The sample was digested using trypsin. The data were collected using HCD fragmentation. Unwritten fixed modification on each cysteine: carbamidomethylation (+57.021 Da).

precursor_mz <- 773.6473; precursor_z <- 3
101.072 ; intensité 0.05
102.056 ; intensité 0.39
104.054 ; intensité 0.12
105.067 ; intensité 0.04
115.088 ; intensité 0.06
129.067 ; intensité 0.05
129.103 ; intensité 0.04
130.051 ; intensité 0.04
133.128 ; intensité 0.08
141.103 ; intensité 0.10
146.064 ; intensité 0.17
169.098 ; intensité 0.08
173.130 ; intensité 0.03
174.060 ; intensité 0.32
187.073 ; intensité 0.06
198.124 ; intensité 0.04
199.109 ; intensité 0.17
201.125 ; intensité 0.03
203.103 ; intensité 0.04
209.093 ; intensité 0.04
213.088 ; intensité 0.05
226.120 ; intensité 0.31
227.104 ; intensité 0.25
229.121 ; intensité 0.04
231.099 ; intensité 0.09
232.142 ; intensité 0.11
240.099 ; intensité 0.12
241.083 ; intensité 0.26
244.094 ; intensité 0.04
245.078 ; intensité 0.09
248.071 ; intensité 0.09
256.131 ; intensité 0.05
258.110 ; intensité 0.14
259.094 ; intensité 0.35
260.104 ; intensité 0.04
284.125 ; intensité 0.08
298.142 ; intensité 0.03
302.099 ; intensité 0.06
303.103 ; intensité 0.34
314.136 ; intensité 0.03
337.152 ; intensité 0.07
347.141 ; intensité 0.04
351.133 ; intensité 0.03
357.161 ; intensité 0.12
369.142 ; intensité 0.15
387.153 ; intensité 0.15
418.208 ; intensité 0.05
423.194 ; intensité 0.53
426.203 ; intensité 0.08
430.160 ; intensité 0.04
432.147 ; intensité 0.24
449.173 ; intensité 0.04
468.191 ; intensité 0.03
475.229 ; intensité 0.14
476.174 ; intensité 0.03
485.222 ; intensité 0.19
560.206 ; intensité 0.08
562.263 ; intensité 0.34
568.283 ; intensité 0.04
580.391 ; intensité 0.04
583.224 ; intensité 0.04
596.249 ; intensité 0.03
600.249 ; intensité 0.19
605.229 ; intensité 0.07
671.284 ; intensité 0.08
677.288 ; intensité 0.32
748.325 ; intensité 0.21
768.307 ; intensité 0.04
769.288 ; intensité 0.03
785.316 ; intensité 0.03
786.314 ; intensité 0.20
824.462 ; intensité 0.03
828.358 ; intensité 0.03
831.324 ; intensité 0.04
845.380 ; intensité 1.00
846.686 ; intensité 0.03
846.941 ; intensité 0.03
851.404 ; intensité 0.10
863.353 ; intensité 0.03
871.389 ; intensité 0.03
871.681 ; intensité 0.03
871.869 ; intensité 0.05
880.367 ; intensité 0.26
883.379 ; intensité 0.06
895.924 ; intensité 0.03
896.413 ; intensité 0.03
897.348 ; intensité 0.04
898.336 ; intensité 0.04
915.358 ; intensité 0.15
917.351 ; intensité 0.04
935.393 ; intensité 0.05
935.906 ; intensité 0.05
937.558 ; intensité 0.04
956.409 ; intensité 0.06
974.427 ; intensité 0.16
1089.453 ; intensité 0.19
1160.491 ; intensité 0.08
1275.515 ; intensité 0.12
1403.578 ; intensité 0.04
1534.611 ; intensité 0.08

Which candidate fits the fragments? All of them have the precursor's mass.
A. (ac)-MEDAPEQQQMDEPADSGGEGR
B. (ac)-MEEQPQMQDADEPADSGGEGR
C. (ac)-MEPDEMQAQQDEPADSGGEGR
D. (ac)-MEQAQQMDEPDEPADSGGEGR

(ac)-MEEQPQMQDADEPADSGGEGR, choice B. Match counts for b and y ions: 12 for A, 20 for B, 12 for C and 12 for D.

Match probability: 99%
Identified fragments: 232.142 is y2+, 418.208 is y4+, 475.229 is y5+, 562.263 is y6+, 677.288 is y7+, 748.325 is y8+, 845.380 is y9+, 423.194 is y9++, 974.427 is y10+, 1089.453 is y11+, 1160.491 is y12+, 1275.515 is y13+, 1403.578 is y14+, 1534.611 is y15+, 880.367 is y17++, 174.060 is b1+, 303.103 is b2+, 432.147 is b3+, 560.206 is b4+, 785.316 is b6+, 828.358 is y9-NH3+, 956.409 is y10-H2O+, 935.393 is y18-H2O++, 146.064 is a1+, 141.103 is int(PA-CO), 169.098 is int(PA), 187.073 is int(DA), 198.124 is int(QP-CO), 199.109 is int(EP-CO), 209.093 is int(EP-H2O), 226.120 is int(QP), 227.104 is int(EP), 231.099 is int(EE-CO), 240.099 is int(EQ-H2O), 241.083 is int(EE-H2O), 244.094 is int(QD), 245.078 is int(DE), 258.110 is int(EQ), 259.094 is int(EE), 284.125 is int(PAD), 298.142 is int(EPA), 302.099 is int(DAD), 357.161 is int(PQM), 369.142 is int(EEQ-H2O), 387.153 is int(EEQ), 430.160 is int(QDAD), 485.222 is int(QPQM), 600.249 is int(PQMQD), 671.284 is int(PQMQDA), 101.072 is imm. Q, 102.056 is imm. E, 104.054 is imm. M